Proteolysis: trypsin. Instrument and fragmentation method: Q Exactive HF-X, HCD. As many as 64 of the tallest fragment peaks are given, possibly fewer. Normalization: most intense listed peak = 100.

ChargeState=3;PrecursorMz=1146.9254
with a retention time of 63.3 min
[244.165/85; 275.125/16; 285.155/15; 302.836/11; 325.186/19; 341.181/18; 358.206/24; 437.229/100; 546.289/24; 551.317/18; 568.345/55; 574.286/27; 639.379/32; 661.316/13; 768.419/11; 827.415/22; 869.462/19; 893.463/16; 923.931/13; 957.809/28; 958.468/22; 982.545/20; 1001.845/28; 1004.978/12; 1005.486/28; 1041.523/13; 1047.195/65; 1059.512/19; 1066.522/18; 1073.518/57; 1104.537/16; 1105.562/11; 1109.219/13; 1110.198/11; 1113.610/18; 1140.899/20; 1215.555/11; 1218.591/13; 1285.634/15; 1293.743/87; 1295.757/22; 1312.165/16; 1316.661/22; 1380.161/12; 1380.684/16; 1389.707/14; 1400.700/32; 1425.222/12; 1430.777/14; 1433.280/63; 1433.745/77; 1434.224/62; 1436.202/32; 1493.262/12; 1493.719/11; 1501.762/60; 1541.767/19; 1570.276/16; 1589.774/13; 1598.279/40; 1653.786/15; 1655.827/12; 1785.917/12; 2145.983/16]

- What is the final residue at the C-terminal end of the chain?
  That is lysine (K).

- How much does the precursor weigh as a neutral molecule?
  Using (m/z − 1.00728) × 3, the mass is 3437.754 Da.

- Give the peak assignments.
  y2 +PK	244.165
y3 +N	358.206
y5 +PL	568.345
y6 +A	639.379
y7 +E	768.419
y8 +T	869.462
y9 +L	982.545
y12 +PTL	1293.743
y13 +H	1430.777
y16 +PEE	1785.917
y16++	893.463
y24++	1389.707
y26++ +HS	1501.762
y27++ +H	1570.276
y27+++	1047.195
y28+++ +W	1109.219
b3 +IWH	437.229
b4 +H	574.286
b5 +S	661.316
b13	1653.786
b13++	827.415
b16++ +PEE	1004.978
b17 +H	2145.983
b17++	1073.518
b21++	1285.634
b23++ +TE	1400.700
b24++ +A	1436.202
b27++ +PLN	1598.279
y3-NH3	341.181
y5-NH3	551.317
y24-H2O++	1380.684
y26-NH3++	1493.262
b27-NH3++	1589.774
a4	546.289
parent-H2O+++	1140.899
int(HH)	275.125
int(PLN)	325.186
b16++ M+1	1005.486

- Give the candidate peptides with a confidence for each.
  {"IWHHSFYNELRVAPEEHPTLLTEAPLNPK": "high, 99%"}